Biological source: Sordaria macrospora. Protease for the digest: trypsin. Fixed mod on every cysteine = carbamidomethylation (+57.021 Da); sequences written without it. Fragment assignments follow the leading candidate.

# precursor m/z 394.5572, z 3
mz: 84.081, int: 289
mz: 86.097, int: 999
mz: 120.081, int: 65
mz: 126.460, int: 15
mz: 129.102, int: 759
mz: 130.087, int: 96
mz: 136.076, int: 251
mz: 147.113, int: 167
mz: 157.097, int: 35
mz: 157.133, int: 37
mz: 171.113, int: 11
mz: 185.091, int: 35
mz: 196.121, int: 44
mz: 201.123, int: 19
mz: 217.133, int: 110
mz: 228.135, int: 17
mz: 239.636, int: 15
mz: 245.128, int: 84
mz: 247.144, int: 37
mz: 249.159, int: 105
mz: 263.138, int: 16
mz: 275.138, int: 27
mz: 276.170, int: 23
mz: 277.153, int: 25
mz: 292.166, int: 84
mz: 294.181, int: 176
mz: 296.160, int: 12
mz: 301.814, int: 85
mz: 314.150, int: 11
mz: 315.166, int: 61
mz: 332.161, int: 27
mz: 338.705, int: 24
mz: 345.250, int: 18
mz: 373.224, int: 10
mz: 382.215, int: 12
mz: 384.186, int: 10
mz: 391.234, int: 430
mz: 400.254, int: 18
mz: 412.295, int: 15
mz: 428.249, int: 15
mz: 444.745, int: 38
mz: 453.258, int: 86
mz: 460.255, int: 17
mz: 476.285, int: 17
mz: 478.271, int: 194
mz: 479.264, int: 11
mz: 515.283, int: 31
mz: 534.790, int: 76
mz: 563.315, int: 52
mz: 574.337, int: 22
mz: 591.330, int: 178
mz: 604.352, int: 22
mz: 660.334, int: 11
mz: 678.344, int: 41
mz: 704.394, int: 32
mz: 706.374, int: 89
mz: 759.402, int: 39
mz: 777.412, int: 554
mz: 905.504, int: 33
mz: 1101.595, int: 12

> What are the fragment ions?
147.113  y1
294.181  y2
391.234  y3
196.121  y3++
478.271  y4
239.636  y4++
706.374  y6
777.412  y7
905.504  y8
453.258  y8++
534.790  y9++
277.153  b2
476.285  b4
296.160  b5++
704.394  b6
444.745  b8++
129.102  y1-H2O
130.087  y1-NH3
276.170  y2-H2O
373.224  y3-H2O
460.255  y4-H2O
759.402  y7-H2O
249.159  a2
591.330  p++
157.097  internal-SP-CO
185.091  internal-SP
201.123  internal-IS
217.133  internal-PF-CO
245.128  internal-PF
292.166  internal-YK
314.150  internal-SPF-H2O
315.166  internal-KAD
332.161  internal-SPF
428.249  internal-KADI
84.081  immonium K-NH3
86.097  immonium L/I
120.081  immonium F
136.076  immonium Y

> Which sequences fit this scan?
LYKADISPFK
P(correct): 99%

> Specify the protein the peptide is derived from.
Uncharacterized protein (SMACR_03336, A0A8S8ZG01), residues 1035 to 1044.

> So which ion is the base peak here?
The peak at m/z 86.097 belongs to immonium L/I, i.e. the immonium ion of leucine or isoleucine.